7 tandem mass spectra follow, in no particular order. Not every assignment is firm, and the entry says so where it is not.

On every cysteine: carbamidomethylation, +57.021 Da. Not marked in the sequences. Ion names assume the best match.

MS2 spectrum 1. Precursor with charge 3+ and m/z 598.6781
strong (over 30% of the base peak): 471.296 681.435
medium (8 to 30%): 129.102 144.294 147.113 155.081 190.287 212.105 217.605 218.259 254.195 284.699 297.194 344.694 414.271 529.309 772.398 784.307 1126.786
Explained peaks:
- 471.296: y5
- 681.435: y7
- 414.271: y4
- 772.398: b7
- 529.309: b5
- 212.105: internal GPG
- 155.081: internal GP
- 147.113: y1
- 129.102: y1-H2O
Peptide candidates:
#1 KMGLVDQLVEPLGPGIK 90%
PTMs: none
Precursor error: +0.2 ppm
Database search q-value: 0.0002

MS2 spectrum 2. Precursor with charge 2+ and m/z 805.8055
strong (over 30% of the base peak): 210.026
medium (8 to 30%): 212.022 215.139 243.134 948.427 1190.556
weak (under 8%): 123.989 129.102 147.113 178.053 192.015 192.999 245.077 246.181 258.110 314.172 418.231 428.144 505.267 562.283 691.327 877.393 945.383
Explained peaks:
- 129.102: y1-H2O
- 245.077: b2
- 147.113: y1
Peptide candidates:
#1 DECNMENAENGEAK 60%
#2 something else 40%

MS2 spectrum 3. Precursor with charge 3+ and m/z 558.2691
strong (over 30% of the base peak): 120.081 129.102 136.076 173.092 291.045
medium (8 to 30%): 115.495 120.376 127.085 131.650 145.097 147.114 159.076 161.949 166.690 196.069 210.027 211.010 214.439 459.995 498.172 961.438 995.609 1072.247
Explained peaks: -
Peptide candidates: none found

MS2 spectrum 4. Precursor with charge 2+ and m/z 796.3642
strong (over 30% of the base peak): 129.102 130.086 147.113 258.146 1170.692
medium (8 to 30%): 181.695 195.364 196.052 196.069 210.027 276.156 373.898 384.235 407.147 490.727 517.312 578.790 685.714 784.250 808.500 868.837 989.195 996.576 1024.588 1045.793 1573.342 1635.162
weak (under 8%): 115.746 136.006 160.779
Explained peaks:
- 129.102: y1-H2O
- 147.113: y1
- 130.086: y1-NH3
- 258.146: b2
Peptide candidates:
#1 KEFQHNSTM[Oxidation]YYK 60%
#2 something else 40%

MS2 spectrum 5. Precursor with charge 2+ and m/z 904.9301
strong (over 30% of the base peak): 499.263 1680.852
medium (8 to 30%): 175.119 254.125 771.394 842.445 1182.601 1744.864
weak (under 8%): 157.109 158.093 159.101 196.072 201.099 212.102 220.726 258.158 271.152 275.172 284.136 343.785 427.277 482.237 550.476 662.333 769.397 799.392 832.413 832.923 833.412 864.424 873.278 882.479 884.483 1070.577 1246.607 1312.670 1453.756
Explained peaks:
- 499.263: b4
- 175.119: y1
- 254.125: b2-NH3
- 771.394: a6
- 482.237: b4-NH3
- 271.152: b2
- 1246.607: y10-CH4SO
- 799.392: b6
- 662.333: b5
- 258.158: y2-CH4SO
- 157.109: y1-H2O
- 158.093: y1-NH3
Peptide candidates:
#1 NRLDYHISVQNM[Oxidation]M[Oxidation]R 90%
PTMs: oxidation on M12 and oxidation on M13
Precursor error: -0.1 ppm
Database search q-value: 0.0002

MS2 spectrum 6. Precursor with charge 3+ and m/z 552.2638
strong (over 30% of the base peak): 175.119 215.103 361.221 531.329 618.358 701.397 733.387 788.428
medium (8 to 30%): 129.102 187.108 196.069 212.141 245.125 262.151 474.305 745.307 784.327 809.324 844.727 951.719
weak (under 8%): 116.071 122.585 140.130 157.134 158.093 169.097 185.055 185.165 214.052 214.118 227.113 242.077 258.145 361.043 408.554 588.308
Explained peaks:
- 733.387: y7
- 618.358: y6
- 531.329: y5
- 361.221: y3
- 175.119: y1
- 262.151: y2
- 474.305: y4
- 187.108: internal VS
- 245.125: y2-NH3
- 809.324: b7
- 212.141: b2-CH4SO
- 158.093: y1-NH3
- 169.097: internal VS-H2O
- 258.145: internal SGL
Peptide candidates:
#1 KM[Oxidation]M[Oxidation]ADEALDSGLVSR 99%
PTMs: oxidation on M2 and oxidation on M3
Precursor error: -0.4 ppm
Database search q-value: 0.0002

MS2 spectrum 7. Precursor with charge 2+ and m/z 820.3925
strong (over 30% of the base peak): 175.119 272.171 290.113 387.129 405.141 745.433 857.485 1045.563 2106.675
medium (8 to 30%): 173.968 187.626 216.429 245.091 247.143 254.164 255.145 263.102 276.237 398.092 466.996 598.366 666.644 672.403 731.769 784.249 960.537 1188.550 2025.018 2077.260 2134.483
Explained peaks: -
Peptide candidates: none found

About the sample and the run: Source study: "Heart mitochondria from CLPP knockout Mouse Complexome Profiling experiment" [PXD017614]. The origin of the sample is Mus musculus. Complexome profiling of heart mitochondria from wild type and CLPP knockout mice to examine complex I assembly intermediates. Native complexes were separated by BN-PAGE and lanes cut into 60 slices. The proteins had been digested by trypsin. Instrument used: Q Exactive. The software merged each recognised isotope cluster into one peak at charge 1.